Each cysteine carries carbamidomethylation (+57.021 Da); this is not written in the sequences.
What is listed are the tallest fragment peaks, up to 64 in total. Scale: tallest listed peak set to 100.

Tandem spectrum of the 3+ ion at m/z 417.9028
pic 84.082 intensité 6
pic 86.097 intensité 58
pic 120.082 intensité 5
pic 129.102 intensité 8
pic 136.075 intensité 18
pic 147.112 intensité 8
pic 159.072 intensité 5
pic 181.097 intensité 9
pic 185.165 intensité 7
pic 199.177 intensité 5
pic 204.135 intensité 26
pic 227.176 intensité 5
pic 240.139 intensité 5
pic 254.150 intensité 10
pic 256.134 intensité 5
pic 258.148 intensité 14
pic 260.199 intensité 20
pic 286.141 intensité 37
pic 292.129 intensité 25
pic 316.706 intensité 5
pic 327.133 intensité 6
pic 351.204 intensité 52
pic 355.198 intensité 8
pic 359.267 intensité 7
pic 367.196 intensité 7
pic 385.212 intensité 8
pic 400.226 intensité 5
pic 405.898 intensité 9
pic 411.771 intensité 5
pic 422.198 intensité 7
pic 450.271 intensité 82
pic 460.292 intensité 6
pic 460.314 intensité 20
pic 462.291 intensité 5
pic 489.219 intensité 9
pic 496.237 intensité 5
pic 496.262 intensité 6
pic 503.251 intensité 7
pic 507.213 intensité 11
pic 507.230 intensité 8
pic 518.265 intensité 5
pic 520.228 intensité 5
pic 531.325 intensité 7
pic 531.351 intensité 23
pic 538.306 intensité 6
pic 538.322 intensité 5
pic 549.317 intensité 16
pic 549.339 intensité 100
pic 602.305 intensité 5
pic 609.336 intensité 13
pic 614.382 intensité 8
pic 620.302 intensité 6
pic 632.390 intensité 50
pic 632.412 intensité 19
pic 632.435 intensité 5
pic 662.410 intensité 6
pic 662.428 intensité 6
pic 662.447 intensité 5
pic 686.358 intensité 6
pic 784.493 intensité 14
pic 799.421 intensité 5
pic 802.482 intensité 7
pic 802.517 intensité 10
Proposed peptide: GTYQGLTATVLK
Reliability: confident, 99%
Alternative assignments: none found
Modified residues: none; Theoretical neutral mass: 1250.6871 Da; Precursor error: -0.4 ppm; Matched intensity: 32%; Organism: Homo sapiens; Order not shown by the fragments: G1-Q4
Labelled peaks: imm(K-NH3) = 84.08, imm(L/I) = 86.10, y(1)-H2O = 129.10, imm(Y) = 136.08, y(1) = 147.11, y(2) = 260.20, y(6)++ = 316.71, y(3) = 359.27, y(4) = 460.31, b(5) = 507.21, y(5) = 531.35, y(10)-H2O++ = 538.31, b(6)-H2O = 602.31, y(6)-H2O = 614.38, b(6) = 620.30, y(6) = 632.39, y(8)-H2O = 784.49, y(8) = 802.52

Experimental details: Derived from Homo sapiens. Deep one-shot shotgun proteome profiling of an adult human dermal fibroblast cell line using a two-meter monolithic silica C18 capillary column without prefractionation. Triplicate measurements were merged to build a customised protein database for a project on iPS cells. The digesting enzyme was trypsin. Instrument for these spectra: TripleTOF 5600.